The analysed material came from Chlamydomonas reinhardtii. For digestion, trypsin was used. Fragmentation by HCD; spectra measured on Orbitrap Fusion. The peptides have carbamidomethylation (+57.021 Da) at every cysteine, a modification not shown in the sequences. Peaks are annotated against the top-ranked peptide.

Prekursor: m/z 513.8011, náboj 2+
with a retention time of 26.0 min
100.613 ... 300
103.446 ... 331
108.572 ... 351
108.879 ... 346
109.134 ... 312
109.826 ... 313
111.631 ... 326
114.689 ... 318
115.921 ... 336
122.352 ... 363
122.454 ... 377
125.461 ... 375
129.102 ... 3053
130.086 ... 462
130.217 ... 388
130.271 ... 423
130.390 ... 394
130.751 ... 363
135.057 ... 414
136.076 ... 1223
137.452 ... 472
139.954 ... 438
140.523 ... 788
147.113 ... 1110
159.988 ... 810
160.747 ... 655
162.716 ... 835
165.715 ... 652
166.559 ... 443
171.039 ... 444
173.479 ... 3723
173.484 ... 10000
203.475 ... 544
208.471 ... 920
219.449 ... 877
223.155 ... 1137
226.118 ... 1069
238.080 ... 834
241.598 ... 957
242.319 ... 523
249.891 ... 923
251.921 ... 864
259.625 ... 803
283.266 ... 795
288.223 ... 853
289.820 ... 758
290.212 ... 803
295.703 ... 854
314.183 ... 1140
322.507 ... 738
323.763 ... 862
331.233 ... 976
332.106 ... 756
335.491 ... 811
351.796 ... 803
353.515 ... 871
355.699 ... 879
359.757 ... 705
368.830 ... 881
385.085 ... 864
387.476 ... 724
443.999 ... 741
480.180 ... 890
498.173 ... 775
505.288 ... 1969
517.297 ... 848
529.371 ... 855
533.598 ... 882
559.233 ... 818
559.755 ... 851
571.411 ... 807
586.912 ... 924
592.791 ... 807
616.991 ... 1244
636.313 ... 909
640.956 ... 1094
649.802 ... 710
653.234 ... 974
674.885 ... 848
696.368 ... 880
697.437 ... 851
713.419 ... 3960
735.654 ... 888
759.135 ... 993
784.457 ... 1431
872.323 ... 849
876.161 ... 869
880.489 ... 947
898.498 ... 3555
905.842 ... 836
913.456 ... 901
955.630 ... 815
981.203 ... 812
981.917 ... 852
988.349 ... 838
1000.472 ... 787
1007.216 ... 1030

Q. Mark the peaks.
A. {"147.113": "y1", "331.233": "y3", "517.297": "y5", "713.419": "y7", "784.457": "y8", "898.498": "y9", "314.183": "b3", "696.368": "b7", "880.489": "b9", "129.102": "y1-H2O", "130.086": "y1-NH3", "226.118": "b2-NH3", "505.288": "p-NH3++"}

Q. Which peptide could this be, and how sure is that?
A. KNAPVGEALK (confidence 0.99)

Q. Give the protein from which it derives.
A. CBS domain-containing protein (CHLRE_12g528000v5, A8J5B8), residues 36 to 45; number of other genes with the same peptide: 1.

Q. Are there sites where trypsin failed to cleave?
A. Number missed: 1, directly after K1.

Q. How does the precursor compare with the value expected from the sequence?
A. The error is +0.7 ppm, given a calculated m/z of 513.8007.

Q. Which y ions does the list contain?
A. y1, y3, y5, y7, y8 and y9.